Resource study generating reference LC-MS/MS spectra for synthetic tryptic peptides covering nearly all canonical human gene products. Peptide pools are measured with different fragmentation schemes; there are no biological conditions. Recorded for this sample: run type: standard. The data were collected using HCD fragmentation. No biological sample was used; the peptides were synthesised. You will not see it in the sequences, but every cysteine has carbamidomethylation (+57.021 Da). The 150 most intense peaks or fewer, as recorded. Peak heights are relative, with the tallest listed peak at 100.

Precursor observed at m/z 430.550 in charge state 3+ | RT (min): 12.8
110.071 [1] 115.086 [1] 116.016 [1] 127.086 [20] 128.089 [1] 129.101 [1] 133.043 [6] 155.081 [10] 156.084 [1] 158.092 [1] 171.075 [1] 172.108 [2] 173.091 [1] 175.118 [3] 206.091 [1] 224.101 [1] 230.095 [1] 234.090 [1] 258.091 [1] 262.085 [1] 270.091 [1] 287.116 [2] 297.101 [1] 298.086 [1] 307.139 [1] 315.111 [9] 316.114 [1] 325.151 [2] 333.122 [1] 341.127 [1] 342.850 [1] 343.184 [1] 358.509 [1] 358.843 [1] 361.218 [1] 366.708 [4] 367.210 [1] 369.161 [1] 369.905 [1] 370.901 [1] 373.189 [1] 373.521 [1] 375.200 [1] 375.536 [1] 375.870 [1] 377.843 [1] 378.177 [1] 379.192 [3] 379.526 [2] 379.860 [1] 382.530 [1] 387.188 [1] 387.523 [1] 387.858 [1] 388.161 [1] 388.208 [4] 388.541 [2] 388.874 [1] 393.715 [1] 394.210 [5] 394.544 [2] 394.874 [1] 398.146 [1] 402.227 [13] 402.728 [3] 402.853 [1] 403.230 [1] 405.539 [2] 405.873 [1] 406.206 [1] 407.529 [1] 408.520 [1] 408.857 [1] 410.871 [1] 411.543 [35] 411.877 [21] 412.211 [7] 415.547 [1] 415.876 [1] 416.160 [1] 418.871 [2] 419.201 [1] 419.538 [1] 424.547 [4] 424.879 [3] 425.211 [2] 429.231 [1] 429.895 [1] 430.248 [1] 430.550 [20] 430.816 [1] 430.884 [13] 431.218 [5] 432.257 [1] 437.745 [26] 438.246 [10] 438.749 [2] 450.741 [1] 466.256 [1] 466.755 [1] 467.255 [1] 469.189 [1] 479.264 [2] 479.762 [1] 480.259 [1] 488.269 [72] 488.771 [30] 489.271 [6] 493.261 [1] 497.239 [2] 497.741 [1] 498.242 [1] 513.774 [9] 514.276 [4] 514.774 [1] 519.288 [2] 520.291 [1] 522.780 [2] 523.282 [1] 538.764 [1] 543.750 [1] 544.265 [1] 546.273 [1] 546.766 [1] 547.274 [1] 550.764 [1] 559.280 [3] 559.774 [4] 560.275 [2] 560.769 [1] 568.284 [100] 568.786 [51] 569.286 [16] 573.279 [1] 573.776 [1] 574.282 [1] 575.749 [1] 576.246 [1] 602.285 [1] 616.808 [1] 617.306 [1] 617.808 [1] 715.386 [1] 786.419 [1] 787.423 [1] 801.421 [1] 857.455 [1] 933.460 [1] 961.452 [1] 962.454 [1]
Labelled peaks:
y1: 175.118
y3: 361.218
y4: 432.257
y5: 519.288
y7^2+: 366.708
y8^2+: 402.227
y9^2+: 437.745
y10^2+: 488.269
y11^2+: 568.284
y11^3+: 379.192
y12^2+: 616.808
y12^3+: 411.543
b2: 155.081
b3: 315.111
b4: 416.160
y1-NH3: 158.092
y3-H2O^2+: 172.108
y7-NH3: 715.386
y8-NH3: 786.419
y8-NH3^2+: 393.715
y9-NH3: 857.455
y10-H2O^2+: 479.264
y11-H2O^2+: 559.280
y11-NH3^2+: 559.774
b3-H2O: 297.101
b4-H2O: 398.146
b5-H2O: 469.189
a2: 127.086
a3: 287.116
a4: 388.161
precursor-H2O^3+: 424.547
precursor^3+: 430.550
internal-TA: 173.091
internal-PC-CO: 230.095
internal-CT-CO: 234.090
internal-PC: 258.091
internal-CT: 262.085
internal-CTA: 333.122
immonium C(cam): 133.043
a2 iso1: 128.089
b2 iso1: 156.084
b3 iso1: 316.114
y7^2+ iso1: 367.210
y11^3+ iso1: 379.526
y11^3+ iso2: 379.860
y8^2+ iso1: 402.728
y8^2+ iso2: 403.230
y12^3+ iso1: 411.877
y12^3+ iso2: 412.211
precursor-H2O^3+ iso1: 424.879
precursor-H2O^3+ iso2: 425.211
precursor^3+ iso1: 430.884
precursor^3+ iso2: 431.218
y9^2+ iso1: 438.246
y9^2+ iso2: 438.749
y10-H2O^2+ iso1: 479.762
y10^2+ iso1: 488.771
y10^2+ iso2: 489.271
y5 iso1: 520.291
y11-NH3^2+ iso1: 560.275
y11^2+ iso1: 568.786
y11^2+ iso2: 569.286
y12^2+ iso1: 617.306
y12^2+ iso2: 617.808
y8-NH3 iso1: 787.423
Interpretation: GPCTAAGRSASVR
Certainty: confident, 99%
Mods: only the fixed ones
Calculated mass: 1288.6306 Da
Explained intensity: 87%
Measured neutral mass: 1288.628 Da
Stretches of unproven order: G7-R8, S11-V12